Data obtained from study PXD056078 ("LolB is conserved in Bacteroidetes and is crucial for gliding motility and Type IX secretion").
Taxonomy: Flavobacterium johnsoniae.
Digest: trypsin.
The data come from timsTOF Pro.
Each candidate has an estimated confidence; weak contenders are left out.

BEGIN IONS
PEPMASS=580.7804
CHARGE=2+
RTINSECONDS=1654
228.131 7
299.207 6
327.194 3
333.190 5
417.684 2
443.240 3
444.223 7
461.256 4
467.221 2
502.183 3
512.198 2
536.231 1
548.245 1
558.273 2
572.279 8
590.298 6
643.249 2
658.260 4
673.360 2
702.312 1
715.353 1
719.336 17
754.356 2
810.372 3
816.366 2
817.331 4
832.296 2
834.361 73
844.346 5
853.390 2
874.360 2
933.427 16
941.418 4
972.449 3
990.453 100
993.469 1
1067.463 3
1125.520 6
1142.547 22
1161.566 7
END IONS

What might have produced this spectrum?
{"GIGVDEEQWK": 0.99}

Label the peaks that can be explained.
| m/z | ion |
|---|---|
| 228.13 | b3 |
| 333.19 | y2 |
| 417.68 | y6^2+ |
| 443.24 | y3-18 |
| 444.22 | y3-17 |
| 461.26 | y3 |
| 467.22 | y7^2+ |
| 572.28 | p-17^2+ |
| 590.30 | y4 |
| 702.31 | y5-17 |
| 719.34 | y5 |
| 810.37 | b8-18 |
| 816.37 | y6-18 |
| 817.33 | y6-17 |
| 834.36 | y6 |
| 933.43 | y7 |
| 972.45 | y8-18 |
| 990.45 | y8 |

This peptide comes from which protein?
Copper-binding protein MbnP-like domain-containing protein (BKM63_01090, A0A1J7BYX6), residues 124 to 133 (shared; other genes: 1).

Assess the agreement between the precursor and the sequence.
By calculation the m/z is 580.7828, which means an error of -4.1 ppm.

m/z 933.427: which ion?
What appears at m/z 933.427 is y7, namely the last 7 residues (VDEEQWK), charge 1+.

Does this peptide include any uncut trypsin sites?
Count: 0.